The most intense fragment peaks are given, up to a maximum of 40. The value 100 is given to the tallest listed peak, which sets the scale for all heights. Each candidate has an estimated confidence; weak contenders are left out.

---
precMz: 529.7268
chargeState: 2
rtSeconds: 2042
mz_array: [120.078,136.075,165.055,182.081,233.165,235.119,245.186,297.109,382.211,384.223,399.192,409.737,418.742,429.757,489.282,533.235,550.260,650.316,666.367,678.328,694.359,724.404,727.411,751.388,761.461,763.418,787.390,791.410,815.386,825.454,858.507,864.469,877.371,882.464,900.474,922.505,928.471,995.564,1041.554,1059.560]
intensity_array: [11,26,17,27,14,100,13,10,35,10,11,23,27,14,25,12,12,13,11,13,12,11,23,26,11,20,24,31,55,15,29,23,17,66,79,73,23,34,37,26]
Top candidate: TPYGNQTDY
How sure: 90%
Could also be: nothing close
Intensity explained: 9%; Bonds covered: 3 of 8; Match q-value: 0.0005; Protein's organism: Homo sapiens; Order not shown by the fragments: T1-N5, Q6-T7
Fragment ions: 136.075 imm(Y); 182.081 y_1; 297.109 y_2; 533.235 b_5; 877.371 b_8
Further peaks fit a co-eluting peptide: HPTGKM[+15.9949]FIL, charge 2, m/z 530.29; its peaks: 235.119 b_2; 245.186 y_2; 724.404 y_6; 815.386 b_7; 825.454 y_7; 922.505 y_8; 928.471 b_8

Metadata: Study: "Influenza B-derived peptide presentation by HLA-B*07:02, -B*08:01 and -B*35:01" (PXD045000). The biological material was derived from Homo sapiens. Protease digestion: not performed. The mass spectrometer was Q Exactive.